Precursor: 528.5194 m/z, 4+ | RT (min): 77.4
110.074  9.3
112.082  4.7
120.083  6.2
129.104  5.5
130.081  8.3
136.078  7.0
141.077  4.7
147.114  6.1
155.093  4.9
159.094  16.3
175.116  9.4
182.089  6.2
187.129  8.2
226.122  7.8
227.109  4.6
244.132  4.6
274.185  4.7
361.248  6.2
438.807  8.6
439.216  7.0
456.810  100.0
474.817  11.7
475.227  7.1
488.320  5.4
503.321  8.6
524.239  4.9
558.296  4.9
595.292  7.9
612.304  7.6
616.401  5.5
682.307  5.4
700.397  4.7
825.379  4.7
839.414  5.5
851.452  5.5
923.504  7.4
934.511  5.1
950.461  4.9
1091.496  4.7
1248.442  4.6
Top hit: QAAWWAEHVEDTALAATLK
How sure: tentative
Lower-ranked matches: nothing close
What each peak is: 147.11 y1+, 361.25 y3+, 503.32 y5+, 616.40 y6+, 182.09 b2-H2O+, 439.22 b4-H2O+, 825.38 b7-H2O+, 110.07 immonium H, 159.09 immonium W

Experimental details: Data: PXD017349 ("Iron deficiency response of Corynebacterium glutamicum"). The sample derives from Corynebacterium glutamicum ATCC 13032. Cells disrupted by bead beating; soluble proteins digested in solution with trypsin; ultrafiltered through a 10 kDa filter; nanoLC-MS/MS shotgun (DDA) and SWATH-MS on a TripleTOF 6600. Experimental condition: strain: ATCC 13032; genotype: wild type; material: cells; medium: glucose minimal medium; time: late exponential phase; treatment: regular iron; dose: 36 µM iron. Cleaved with trypsin. The instrument used was TripleTOF 6600.